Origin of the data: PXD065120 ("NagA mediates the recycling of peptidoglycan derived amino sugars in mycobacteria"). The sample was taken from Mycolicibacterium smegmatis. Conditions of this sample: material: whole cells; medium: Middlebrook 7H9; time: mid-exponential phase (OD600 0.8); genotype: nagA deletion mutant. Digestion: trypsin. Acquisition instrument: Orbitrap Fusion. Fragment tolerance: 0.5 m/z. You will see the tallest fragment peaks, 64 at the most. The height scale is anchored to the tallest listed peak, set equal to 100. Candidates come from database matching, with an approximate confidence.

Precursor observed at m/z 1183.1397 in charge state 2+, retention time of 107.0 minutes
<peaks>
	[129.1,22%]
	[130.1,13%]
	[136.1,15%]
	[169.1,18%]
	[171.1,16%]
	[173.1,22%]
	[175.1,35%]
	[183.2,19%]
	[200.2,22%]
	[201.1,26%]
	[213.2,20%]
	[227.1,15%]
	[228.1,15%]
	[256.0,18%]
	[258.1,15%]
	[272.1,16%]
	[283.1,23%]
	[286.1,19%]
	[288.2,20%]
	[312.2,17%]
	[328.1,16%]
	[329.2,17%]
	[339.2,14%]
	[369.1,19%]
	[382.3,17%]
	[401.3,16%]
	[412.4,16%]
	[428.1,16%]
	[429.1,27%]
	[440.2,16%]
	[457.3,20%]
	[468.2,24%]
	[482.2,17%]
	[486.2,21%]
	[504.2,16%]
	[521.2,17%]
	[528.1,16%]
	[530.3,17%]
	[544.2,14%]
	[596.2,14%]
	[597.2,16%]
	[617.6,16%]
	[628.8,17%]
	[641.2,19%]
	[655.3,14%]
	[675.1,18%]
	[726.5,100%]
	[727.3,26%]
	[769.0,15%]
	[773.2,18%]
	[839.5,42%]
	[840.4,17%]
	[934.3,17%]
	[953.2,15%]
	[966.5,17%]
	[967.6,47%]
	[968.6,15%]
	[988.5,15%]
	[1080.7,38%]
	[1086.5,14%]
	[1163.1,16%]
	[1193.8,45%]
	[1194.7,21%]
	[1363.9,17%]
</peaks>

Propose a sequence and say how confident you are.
{"GAAGAEASSGDGAGILIQLPVELLR": "near certain, 99%"}

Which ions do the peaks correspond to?
| m/z | ion |
|---|---|
| 726.5 | y6 |
| 967.6 | y8 |
| 1193.8 | y10 |
| 839.5 | y7 |
| 1080.7 | y9 |
| 175.1 | y1 |
| 727.3 | y6 isotope |
| 129.1 | b2 |
| 200.2 | b3 |
| 1194.7 | y10 isotope |
| 288.2 | y2 |
| 457.3 | b6 |
| 840.4 | y7 isotope |
| 1363.9 | y12 |
| 530.3 | y4 |
| 528.1 | b7 |
| 328.1 | b5 |
| 401.3 | y3 |
| 597.2 | b8-18 |
| 968.6 | y8 isotope |